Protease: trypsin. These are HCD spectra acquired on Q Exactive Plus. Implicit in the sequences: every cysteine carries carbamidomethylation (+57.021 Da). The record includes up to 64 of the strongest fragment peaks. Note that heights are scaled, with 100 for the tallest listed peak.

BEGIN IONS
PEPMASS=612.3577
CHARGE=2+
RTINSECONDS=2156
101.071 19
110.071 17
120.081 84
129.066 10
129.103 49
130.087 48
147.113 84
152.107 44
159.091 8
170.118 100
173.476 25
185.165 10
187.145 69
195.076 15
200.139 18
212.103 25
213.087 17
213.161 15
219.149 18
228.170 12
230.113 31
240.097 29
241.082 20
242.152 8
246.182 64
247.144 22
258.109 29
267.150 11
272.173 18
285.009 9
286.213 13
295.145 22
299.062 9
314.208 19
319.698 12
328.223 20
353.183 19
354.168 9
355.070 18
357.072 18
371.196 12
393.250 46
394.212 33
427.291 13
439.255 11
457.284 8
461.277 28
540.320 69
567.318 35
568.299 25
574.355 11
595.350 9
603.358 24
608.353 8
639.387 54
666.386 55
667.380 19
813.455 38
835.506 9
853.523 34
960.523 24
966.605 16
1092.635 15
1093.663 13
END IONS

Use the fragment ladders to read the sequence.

A precursor at m/z 612.3577 with charge 2+ means a neutral mass of 1222.701 Da.

Starting from water plus a proton (19.018), the y series reads from the C-terminus:
y1 147.113: +128.095 = K
y2 246.182: +99.069 = V
y3 393.250: +147.068 = F
y4 540.320: +147.070 = F
y5 639.387: +99.067 = V
y? 853.523: +214.136 = a gap that may be L/I + T (this step gives no order)
y? 966.605: +113.082 = L/I
Delta mass, final y ion to intact peptide (MH+): 257.10 = a gap that may be A + W, or C(+57.02) + P, or E + Q (this step gives no order)

b series, N-terminal end first, starting from the mass of a proton (1.007):
b2 258.109: +257.102 = a gap that may be A + W, or C(+57.02) + P, or E + Q (this step gives no order)
b3 371.196: +113.087 = L/I

Result: <gap 257.102>L<gap 214.136>VFFVK, incomplete where a mass is shown. Any L could be I.

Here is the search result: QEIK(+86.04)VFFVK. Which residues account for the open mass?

- QE: calculated 257.101, observed 257.102
- K(+86.04): calculated 214.132, observed 214.136
Calculated mass 1222.696 Da; observed 1222.701 Da.

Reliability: 0.90
Fragment ions: {"y1": 147.11, "y2": 246.18, "y3": 393.25, "y4": 540.32, "y5": 639.39, "y6": 853.52, "y7": 966.61, "b2": 258.11, "b3": 371.20, "y1-H2O": 129.10, "y1-NH3": 130.09, "y2-H2O": 228.17, "b2-H2O": 240.10, "b2-NH3": 241.08, "b3-H2O": 353.18, "b3-NH3": 354.17, "b4-H2O": 567.32, "b4-NH3": 568.30, "b5-H2O": 666.39, "b6-H2O": 813.46, "b7-H2O": 960.52, "a1": 101.07, "a2": 230.11, "p-H2O 2+": 603.36, "VF-CO internal": 219.15, "VF internal": 247.14, "FF-CO internal": 267.15, "K(+86.04)V-CO internal": 286.21, "FF internal": 295.15, "K(+86.04)V internal": 314.21, "IK(+86.04) internal": 328.22, "VFF internal": 394.21, "IK(+86.04)V internal": 427.29, "K(+86.04)VF internal": 461.28, "immonium F": 120.08}